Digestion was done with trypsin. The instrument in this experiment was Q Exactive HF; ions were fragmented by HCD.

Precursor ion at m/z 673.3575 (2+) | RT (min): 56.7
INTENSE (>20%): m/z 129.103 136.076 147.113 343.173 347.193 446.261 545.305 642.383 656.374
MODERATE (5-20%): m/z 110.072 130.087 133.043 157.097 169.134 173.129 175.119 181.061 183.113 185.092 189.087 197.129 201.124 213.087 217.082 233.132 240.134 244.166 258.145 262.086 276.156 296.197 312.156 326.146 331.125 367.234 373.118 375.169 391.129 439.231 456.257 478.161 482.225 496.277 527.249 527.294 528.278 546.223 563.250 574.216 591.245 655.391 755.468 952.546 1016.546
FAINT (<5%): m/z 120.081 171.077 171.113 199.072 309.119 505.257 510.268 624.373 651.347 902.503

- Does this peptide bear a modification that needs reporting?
  Yes; oxidation on M5.

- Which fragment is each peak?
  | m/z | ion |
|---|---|
| 642.383 | y6+ |
| 129.103 | y1-H2O+ |
| 347.193 | y3+ |
| 446.261 | y4+ |
| 147.113 | y1+ |
| 373.118 | internal ENM(ox)-H2O |
| 755.468 | y7+ |
| 296.197 | internal PVV |
| 130.087 | y1-NH3+ |
| 276.156 | y2+ |
| 496.277 | internal PVVAE |
| 258.145 | y2-H2O+ |
| 478.161 | internal SENM(ox) |
| 367.234 | internal PVVA |
| 201.124 | b2+ |
| 331.125 | internal SEN |
| 183.113 | b2-H2O+ |
| 173.129 | a2+ |
| 375.169 | internal NM(ox)I |
| 1016.546 | y9+ |
| 391.129 | internal ENM(ox) |
| 574.216 | b5-NH3+ |
| 527.249 | b5-CH4SO+ |
| 312.156 | b3-H2O+ |
| 952.546 | y9-CH4SO+ |
| 563.250 | a5+ |
| 591.245 | b5+ |
| 902.503 | y8+ |
| 624.373 | y6-H2O+ |

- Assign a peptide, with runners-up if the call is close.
  ISENM(ox)IPVVAEK, very high, 99%

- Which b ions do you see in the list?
  b2 and b5.

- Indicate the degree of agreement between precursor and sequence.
  Theoretical m/z 673.3552; mass error +3.4 ppm.

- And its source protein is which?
  Carboxylesterase 1D (Ces1d, Q8VCT4), residues 389 to 400.